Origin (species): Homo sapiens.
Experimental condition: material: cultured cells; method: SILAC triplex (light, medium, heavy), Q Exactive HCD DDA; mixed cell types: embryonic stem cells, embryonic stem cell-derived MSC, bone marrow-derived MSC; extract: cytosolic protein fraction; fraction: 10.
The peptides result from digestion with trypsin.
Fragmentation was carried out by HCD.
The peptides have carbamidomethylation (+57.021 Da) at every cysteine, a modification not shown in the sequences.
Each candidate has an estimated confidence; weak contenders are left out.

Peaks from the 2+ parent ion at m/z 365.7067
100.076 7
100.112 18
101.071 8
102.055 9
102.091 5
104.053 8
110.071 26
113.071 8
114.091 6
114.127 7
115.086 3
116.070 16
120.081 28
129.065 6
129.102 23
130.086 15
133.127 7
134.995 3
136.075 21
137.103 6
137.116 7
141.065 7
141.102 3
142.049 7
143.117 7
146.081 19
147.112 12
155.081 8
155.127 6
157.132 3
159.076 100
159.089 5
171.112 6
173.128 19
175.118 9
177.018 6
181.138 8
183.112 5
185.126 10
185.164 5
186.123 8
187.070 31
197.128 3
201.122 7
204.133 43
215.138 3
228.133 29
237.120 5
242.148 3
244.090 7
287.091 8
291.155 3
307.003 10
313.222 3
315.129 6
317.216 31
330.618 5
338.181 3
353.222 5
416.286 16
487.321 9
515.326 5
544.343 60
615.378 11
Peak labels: 159.08 a2; 544.34 y6; 204.13 y2; 187.07 b2; 317.22 y3; 228.13 int GAV; 129.10 y1-H2O; 416.29 y4; 130.09 y1-NH3; 147.11 y1; 615.38 y7; 487.32 y5; 186.12 y2-H2O; 101.07 int AG-CO; 143.12 int AV-CO; 244.09 b3; 129.07 int AG; 171.11 int AV; 315.13 b4
Candidate sequences:
* N[Deamidated]AGAVIGK | 99%
Mods: deamidation on N1; Chemical formula: C31H55N9O11; Error: -4.5 ppm; Explained intensity: 54%; Bonds covered: 7 of 7; From protein: Heterogeneous nuclear ribonucleoprotein K (HNRNPK, P61978); Species: Homo sapiens; Precursor neutral mass: 729.399 Da